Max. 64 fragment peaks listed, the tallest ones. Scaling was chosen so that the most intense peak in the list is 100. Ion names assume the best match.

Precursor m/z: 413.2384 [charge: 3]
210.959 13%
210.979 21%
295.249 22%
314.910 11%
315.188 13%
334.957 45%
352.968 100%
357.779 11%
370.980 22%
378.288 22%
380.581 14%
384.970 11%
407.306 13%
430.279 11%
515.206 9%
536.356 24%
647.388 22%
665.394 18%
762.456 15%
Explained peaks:
536.356,y4
647.388,y5-H2O
295.249,b2
378.288,b3-H3PO4
665.394,y5
762.456,y6
380.581,parent-H3PO4³⁺
407.306,y3
Interpretation: R[Label:13C(6)]K[Label:2H(4)]T[Phospho]PEELLR[Label:13C(6)]
Confidence: high, 99%
Close rivals: none found
Elemental formula: C37[13C]12H85[2H]4N16O18P | Theoretical neutral mass: 1236.6932 Da | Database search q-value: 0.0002 | Protein match: Charged multivesicular body protein 2a (CHMP2A, O43633) | Observed mass: 1236.693 Da | Order not fixed by the main ion series: R1-K2, L7-R9

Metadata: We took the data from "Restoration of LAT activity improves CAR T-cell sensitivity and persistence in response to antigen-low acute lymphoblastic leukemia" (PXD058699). The sample analysed here came from Homo sapiens. Enzyme: trypsin. Run on Q Exactive HF-X. Where isotope peaks gave a fragment's charge, it was converted to its singly charged m/z.